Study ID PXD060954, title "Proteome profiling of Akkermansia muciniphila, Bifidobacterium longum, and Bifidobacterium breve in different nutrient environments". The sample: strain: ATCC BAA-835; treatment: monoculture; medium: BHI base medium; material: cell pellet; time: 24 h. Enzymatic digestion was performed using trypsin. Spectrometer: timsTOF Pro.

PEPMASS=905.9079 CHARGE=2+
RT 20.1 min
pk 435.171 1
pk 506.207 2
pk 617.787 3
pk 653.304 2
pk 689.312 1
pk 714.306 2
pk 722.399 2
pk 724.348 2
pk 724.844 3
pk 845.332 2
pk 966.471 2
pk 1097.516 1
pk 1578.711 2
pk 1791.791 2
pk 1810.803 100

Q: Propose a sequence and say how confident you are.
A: TMMAAAHMDEIGFMVR
Confidence in the match: 99%

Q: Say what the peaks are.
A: 435.171 = b4, 506.207 = b5, 617.787 = y10^2, 653.304 = y11^2, 714.306 = b7, 722.399 = y6, 724.348 = y13^2, 845.332 = b8, 966.471 = y8, 1097.516 = y9, 1578.711 = y14, 1810.803 = parent

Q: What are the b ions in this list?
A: b4, b5, b7 and b8.

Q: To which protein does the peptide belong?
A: Peptidase M42 family protein (Amuc_0867, B2UQG5), residues 57 to 72.

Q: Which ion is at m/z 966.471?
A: Ion y8 is the peak at m/z 966.471: the last 8 residues (DEIGFMVR), charge 1+.

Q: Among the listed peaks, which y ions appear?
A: y6, y8, y9, y10, y11, y13 and y14.